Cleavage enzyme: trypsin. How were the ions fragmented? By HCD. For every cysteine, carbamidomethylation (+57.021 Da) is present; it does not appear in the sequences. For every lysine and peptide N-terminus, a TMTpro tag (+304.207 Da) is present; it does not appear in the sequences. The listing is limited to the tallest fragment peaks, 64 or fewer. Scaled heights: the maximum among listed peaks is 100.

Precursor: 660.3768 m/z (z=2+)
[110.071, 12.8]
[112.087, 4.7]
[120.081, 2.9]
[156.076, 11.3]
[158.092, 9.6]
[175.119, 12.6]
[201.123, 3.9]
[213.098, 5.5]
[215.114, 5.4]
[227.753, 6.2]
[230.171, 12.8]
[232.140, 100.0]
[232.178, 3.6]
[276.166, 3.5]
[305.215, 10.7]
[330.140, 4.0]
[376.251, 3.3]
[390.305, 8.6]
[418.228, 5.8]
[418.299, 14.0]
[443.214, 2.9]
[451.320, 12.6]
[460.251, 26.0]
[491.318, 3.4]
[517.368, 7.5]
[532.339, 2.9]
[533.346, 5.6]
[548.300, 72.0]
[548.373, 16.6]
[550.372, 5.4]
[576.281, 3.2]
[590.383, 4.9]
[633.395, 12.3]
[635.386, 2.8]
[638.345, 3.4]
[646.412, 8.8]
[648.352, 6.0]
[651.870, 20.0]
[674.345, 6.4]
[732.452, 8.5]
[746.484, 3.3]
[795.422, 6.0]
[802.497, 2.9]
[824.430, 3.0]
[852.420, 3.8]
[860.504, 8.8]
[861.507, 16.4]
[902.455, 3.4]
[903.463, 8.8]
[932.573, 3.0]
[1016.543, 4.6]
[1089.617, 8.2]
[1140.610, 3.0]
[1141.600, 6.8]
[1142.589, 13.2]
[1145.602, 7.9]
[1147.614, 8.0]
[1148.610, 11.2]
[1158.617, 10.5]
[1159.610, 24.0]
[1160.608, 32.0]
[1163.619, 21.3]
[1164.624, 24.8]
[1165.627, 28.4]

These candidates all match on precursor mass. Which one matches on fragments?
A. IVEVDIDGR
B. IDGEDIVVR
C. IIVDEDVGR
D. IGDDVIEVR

Answer: A
Tally of matched b and y ions: 9 for A, 3 for B, 4 for C and 3 for D.

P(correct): 99%
Peak labels: 112.087 is R-NH3 immonium, 158.092 is y1-NH3, 175.119 is y1, 215.114 is y2-NH3, 232.140 is y2, 305.215 is cleaved tag, 330.140 is y3-NH3, 390.305 is a1, 418.299 is b1, 443.214 is y8-NH3++, 460.251 is y4, 517.368 is b2, 646.412 is b3, 651.870 is prec-NH3++, 674.345 is y6, 860.504 is b5, 902.455 is y8